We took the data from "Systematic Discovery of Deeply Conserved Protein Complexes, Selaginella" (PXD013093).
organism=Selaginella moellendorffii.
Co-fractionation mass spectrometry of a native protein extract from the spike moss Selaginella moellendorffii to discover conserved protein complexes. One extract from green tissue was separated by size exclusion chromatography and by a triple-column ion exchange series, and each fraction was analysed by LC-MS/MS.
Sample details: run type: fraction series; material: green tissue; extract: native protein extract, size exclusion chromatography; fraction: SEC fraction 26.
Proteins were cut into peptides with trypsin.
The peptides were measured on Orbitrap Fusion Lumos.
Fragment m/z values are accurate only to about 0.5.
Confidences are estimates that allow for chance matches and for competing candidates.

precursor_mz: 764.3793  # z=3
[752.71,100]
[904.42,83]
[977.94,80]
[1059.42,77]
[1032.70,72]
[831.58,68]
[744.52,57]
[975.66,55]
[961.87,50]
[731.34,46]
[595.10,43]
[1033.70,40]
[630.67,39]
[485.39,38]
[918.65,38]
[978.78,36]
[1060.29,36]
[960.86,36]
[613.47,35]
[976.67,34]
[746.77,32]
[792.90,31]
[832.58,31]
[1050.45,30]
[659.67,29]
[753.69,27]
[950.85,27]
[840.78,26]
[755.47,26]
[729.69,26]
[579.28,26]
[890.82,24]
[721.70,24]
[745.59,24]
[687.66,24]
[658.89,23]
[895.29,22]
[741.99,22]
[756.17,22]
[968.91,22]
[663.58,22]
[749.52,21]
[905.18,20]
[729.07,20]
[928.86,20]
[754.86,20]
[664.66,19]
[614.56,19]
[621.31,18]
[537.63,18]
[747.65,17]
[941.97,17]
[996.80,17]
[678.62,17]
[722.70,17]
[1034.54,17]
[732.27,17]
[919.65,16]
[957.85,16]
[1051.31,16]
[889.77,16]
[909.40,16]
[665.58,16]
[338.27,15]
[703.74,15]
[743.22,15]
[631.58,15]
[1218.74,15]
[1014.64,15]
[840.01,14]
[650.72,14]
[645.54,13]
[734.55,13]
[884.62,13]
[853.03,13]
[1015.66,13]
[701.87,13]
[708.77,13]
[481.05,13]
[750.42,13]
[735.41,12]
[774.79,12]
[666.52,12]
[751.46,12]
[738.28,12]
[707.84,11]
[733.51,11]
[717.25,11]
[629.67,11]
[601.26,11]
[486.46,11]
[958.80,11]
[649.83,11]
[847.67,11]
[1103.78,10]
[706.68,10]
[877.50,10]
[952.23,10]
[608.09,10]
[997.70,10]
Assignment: AVAHQPVSVAIDAGGSSMQFYR, 0.99
PTMs: none | Precursor error: -0.2 ppm | Share of listed intensity explained: 43% | Bonds covered: 13 of 21
Matched peaks: b_10++ 481.05, y_3 485.39, y_3 iso1 486.46, b_11++ 537.63, b_12++ 595.10, y_4 613.47, y_4 iso1 614.56, b_13++ 630.67, b_15++ 687.66, b_16++ 731.34, y_5 744.52, y_5 iso1 745.59, b_17++ 774.79, y_6 831.58, y_6 iso1 832.58, b_18++ 840.01, b_9 889.77, b_19++ 904.42, y_7 918.65, y_7 iso1 919.65, y_8 975.66, y_8 iso1 976.67, b_20++ 977.94, y_9-H2O 1014.64, y_9 1032.70, y_9 iso1 1033.70, b_21++ 1059.42, y_10 1103.78, y_11 1218.74